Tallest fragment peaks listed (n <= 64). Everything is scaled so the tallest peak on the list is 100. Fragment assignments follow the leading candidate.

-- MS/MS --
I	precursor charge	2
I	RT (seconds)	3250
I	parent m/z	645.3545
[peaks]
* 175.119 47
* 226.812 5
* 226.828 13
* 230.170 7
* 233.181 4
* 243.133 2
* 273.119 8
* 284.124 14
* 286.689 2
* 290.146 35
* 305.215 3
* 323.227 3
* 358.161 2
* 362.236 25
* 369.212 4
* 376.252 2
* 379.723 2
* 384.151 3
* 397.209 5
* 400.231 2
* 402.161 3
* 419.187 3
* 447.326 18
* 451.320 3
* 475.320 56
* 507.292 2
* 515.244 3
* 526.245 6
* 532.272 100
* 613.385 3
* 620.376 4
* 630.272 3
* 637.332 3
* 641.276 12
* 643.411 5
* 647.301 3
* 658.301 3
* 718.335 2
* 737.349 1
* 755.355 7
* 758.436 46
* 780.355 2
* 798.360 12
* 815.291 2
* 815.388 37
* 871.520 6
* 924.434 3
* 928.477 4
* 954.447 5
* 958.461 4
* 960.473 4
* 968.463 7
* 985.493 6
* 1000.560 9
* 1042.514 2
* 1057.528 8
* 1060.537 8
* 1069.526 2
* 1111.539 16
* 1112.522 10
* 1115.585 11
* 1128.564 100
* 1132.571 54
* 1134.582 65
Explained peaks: 175.119 is y1+; 290.146 is y2+; 419.187 is y3+; 532.272 is y4+; 647.301 is y5+; 718.335 is y6+; 815.388 is y7+; 928.477 is y8+; 362.236 is b1+; 475.320 is b2+; 643.411 is b4+; 758.436 is b5+; 871.520 is b6+; 1000.560 is b7+; 1115.585 is b8+; 273.119 is y2-NH3+; 402.161 is y3-NH3+; 515.244 is y4-NH3+; 630.272 is y5-NH3+; 798.360 is y7-NH3+; 447.326 is a2+; 243.133 is int(LE); 284.124 is int(PAD); 358.161 is int(DLE); 397.209 is int(IPAD); 641.276 is int(PADLED); 305.215 is intact tag
Possible identities: {"[+304.2071]-GIPADLEDR": 0.99}
Formula: C49[13C]7H93N13[15N]2O19
Mass error: -0.3 ppm
Matched intensity: 56%
Bond coverage: 8 of 8
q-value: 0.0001
Observed mass: 1288.694 Da
Stretches of unproven order: none

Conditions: enzyme=trypsin. Acquired on Orbitrap Fusion Lumos.